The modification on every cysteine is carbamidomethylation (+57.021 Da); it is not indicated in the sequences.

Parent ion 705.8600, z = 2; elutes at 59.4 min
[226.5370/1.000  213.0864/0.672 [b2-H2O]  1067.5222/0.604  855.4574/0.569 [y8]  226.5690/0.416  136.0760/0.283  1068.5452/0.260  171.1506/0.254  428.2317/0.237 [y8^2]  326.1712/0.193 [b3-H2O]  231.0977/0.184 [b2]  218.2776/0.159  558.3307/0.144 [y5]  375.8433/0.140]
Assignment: (+42.01)-STLPDPEANPVTK
Certainty: 0.90
Runners-up: none close
Chemical formula: C61H99N15O23 | Calculated monoisotopic mass: 1409.7038 Da | Mass error: +1.1 ppm | Share of listed intensity explained: 39% | Bonds covered: 3 of 12 | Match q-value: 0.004 | Measured neutral mass: 1409.705 Da

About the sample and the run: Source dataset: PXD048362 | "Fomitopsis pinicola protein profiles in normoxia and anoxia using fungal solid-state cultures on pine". Taxonomy: Fomitopsis pinicola. The proteins were cleaved with trypsin. The mass spectrometer used for acquisition was Orbitrap Exploris 480.